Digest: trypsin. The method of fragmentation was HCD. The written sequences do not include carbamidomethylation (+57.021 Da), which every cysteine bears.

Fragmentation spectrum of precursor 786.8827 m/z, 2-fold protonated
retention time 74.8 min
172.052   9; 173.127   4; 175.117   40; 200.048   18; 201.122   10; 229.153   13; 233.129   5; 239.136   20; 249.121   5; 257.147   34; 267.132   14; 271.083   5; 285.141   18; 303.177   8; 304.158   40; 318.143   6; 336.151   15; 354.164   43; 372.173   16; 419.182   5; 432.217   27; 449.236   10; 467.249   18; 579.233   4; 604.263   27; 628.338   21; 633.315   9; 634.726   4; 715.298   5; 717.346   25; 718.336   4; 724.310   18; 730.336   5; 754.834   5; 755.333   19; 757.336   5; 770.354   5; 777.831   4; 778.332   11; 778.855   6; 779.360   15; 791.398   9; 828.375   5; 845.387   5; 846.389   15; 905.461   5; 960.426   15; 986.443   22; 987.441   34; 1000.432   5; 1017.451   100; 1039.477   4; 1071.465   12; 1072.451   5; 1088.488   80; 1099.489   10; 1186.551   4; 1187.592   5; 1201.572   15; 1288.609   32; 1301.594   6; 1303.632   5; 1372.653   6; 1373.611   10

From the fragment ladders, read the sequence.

The precursor ion at m/z 786.8827 carries charge 2+, so its neutral mass is 1571.751 Da.

y-ion series, C-terminus onward, starting at 19.018 (water plus a proton):
y1 175.117: +156.099 = R
y? 303.177: +128.060 = a gap consistent with Q, or A + G
y? 432.217: +129.040 = E
y? 604.263: +172.046 = a gap consistent with D + G
y? 717.346: +113.083 = L/I
y? 846.389: +129.043 = E
y? 960.426: +114.037 = N
y? 1017.451: +57.025 = G
y? 1088.488: +71.037 = A
y? 1201.572: +113.084 = L/I
y? 1288.609: +87.037 = S
Final y -> MH+: 284.15 = a gap consistent with Q + R

b series, read from the N-terminus, starting from a proton (1.007):
b2 285.141: +284.134 = a gap consistent with F + H
b3 372.173: +87.032 = S

From these steps alone: <gap 284.134>SLAGNEL<gap 172.046>E<gap 128.060>R. L = Leu or Ile.

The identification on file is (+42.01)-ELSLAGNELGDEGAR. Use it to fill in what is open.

The gap of 284.134 is (+42.01)-EL, calculated 284.137.
The gap of 172.046 is GD, calculated 172.048.
The gap of 128.060 is GA, calculated 128.059.
The peptide's calculated mass is 1571.743 Da.

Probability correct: 0.99
Assigned peaks:
* 175.117 = y1
* 303.177 = y3
* 432.217 = y4
* 604.263 = y6
* 717.346 = y7
* 846.389 = y8
* 960.426 = y9
* 1017.451 = y10
* 1088.488 = y11
* 1201.572 = y12
* 1288.609 = y13
* 285.141 = b2
* 372.173 = b3
* 828.375 = y8-H2O
* 1000.432 = y10-NH3
* 1071.465 = y11-NH3
* 267.132 = b2-H2O
* 354.164 = b3-H2O
* 467.249 = b4-H2O
* 257.147 = a2
* 173.127 = internal-LS-CO
* 201.122 = internal-LS